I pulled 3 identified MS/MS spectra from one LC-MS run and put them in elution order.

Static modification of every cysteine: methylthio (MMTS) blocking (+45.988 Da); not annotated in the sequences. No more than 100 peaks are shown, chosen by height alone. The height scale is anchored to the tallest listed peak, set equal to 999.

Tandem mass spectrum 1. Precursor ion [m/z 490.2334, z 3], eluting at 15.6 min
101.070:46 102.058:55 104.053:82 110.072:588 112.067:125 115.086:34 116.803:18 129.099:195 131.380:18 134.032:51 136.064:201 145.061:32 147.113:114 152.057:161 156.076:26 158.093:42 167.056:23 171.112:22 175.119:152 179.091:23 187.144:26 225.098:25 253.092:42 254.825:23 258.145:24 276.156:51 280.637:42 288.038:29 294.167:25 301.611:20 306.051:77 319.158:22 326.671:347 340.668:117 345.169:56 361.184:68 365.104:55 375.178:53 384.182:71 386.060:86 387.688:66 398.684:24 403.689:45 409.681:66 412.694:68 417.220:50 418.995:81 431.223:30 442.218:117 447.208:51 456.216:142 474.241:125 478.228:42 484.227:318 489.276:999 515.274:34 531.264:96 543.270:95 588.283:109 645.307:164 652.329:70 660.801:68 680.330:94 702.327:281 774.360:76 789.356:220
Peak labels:
m/z 110.072: H immonium
m/z 484.227: precursor-18(3+)
m/z 702.327: y10
m/z 789.356: y11
m/z 645.307: y9
m/z 175.119: y1
m/z 474.241: y6
m/z 340.668: b6(2+)
m/z 442.218: b4
m/z 588.283: y8
m/z 531.264: y7
m/z 543.270: b5
m/z 680.330: b6
m/z 104.053: M immonium
m/z 384.182: b7(2+)
m/z 412.694: b8(2+)
m/z 345.169: b3
m/z 375.178: b7-18(2+)
m/z 417.220: y5
m/z 403.689: b8-18(2+)
m/z 158.093: y1-17
m/z 515.274: a5
m/z 145.061: internal SG
m/z 225.098: internal HS
First choice: MGRPTHSGGGGGGGAGR
Certainty: 99%

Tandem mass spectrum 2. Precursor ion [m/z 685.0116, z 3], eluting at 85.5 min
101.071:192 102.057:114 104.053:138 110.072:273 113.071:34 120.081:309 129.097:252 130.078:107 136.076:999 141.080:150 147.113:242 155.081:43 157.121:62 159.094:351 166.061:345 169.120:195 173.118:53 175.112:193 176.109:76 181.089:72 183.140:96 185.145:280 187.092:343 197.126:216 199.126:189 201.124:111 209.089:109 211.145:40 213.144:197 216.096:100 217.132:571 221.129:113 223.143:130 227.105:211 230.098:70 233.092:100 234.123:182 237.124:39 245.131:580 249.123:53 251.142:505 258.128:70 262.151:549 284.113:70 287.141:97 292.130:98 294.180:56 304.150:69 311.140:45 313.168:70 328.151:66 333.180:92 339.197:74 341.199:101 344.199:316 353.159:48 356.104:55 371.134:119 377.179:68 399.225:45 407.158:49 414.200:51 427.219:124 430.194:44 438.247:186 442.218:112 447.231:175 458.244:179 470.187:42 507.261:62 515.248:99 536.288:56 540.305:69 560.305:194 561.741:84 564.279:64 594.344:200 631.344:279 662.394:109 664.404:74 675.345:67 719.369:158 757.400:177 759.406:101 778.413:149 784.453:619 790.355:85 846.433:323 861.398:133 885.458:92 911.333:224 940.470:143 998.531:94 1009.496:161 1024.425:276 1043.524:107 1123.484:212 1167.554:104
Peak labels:
m/z 136.076: Y immonium
m/z 846.433: y8
m/z 344.199: internal PVF
m/z 120.081: F immonium
m/z 631.344: y6
m/z 110.072: H immonium
m/z 147.113: y1
m/z 594.344: b5
m/z 560.305: y5
m/z 101.071: Q immonium
m/z 757.400: b6
m/z 1009.496: y9
m/z 201.124: y2-17
m/z 1043.524: b9
m/z 1167.554: y11
m/z 759.406: y7
m/z 885.458: b7
m/z 333.180: y3
m/z 507.261: internal PVFY
m/z 414.200: internal ALND
m/z 430.194: y4-17
First choice: IHPVFYQGTYSQALNDAK picked at isotope +1
Certainty: 99%

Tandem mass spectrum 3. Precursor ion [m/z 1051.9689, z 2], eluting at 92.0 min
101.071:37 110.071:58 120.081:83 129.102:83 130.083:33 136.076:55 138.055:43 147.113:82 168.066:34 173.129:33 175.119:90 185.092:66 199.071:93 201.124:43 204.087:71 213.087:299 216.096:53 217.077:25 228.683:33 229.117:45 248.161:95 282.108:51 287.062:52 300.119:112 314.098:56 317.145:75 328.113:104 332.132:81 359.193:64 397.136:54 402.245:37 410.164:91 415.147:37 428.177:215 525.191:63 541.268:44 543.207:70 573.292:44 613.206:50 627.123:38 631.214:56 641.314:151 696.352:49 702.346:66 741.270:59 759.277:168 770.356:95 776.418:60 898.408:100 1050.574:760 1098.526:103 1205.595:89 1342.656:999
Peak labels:
m/z 1342.656: y11
m/z 213.087: internal DP
m/z 428.177: internal PDSQ
m/z 759.277: b7
m/z 641.314: y5
m/z 300.119: internal PDS
m/z 328.113: internal DPD
m/z 1098.526: y9
m/z 898.408: y7
m/z 248.161: y2
m/z 770.356: y6
m/z 199.071: b2-18
m/z 129.102: y1-18
m/z 120.081: F immonium
m/z 147.113: y1
m/z 702.346: internal PFSLQE
m/z 185.092: internal DP-28
m/z 359.193: y3-18
m/z 741.270: b7-18
m/z 314.098: b3-18
m/z 631.214: b6
m/z 136.076: Y immonium
m/z 216.096: internal SQ
m/z 282.108: internal PDS-18
m/z 613.206: b6-18
m/z 201.124: internal SL
m/z 101.071: Q immonium
m/z 415.147: internal DPDS
m/z 173.129: internal SL-28
First choice: DTDPDSQPFSLQETYETK picked at isotope +2
Certainty: 90%

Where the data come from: Sample: Gallus gallus. Sample details: strain: specific-pathogen-free White Leghorn; material: spleen; time: 4 days post-infection. Digestion enzyme: trypsin. The experiment used Q Exactive as its mass spectrometer.